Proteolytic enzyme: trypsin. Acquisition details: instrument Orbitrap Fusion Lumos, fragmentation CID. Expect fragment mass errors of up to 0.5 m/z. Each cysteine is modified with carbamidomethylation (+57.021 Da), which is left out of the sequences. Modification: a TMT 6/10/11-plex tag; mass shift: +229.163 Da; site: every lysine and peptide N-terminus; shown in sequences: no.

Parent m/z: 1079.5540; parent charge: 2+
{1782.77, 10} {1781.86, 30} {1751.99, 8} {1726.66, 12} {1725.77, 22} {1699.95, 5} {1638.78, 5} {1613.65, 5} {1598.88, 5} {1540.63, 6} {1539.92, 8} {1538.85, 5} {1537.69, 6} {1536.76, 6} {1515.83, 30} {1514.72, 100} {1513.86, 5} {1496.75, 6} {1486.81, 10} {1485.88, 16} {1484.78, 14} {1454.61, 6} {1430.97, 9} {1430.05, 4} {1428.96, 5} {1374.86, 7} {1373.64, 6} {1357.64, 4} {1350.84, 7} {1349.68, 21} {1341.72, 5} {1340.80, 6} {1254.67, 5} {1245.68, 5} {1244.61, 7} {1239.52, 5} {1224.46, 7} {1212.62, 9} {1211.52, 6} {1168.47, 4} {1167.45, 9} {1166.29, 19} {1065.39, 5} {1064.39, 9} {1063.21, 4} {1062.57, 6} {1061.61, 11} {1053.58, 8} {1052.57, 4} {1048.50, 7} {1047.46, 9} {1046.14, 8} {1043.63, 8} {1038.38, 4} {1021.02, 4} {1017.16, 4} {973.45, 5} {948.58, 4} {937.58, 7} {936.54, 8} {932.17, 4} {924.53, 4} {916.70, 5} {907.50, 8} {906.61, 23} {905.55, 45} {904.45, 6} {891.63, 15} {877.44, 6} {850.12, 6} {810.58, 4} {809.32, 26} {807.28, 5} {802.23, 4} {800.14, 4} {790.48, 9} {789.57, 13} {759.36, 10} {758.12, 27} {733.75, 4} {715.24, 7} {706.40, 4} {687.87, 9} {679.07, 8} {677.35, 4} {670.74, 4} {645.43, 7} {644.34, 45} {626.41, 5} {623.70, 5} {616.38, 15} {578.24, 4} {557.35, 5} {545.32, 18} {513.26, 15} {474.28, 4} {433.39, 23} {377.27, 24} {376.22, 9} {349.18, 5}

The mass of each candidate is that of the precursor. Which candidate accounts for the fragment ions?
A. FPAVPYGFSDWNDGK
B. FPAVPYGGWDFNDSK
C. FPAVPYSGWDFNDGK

The answer is C.

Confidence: 99%
Marked peaks:
| m/z | ion |
|---|---|
| 1514.72 | y11+ |
| 644.34 | b4+ |
| 1515.83 | y11+ isotope |
| 1781.86 | y14+ |
| 758.12 | y11++ |
| 809.32 | y5+ |
| 377.27 | b1+ |
| 433.39 | y2+ |
| 1725.77 | b13+ |
| 1349.68 | b10+ |
| 545.32 | b3+ |
| 616.38 | a4+ |
| 891.63 | y14++ |
| 1726.66 | b13+ isotope |
| 376.22 | y1+ |
| 1350.84 | b10+ isotope |
| 645.43 | b4+ isotope |
| 904.45 | b6+ |
| 626.41 | b4-H2O+ |
| 349.18 | a1+ |
| 973.45 | b7-H2O+ |
| 1254.67 | y9+ |
| 474.28 | b2+ |
| 924.53 | y6+ |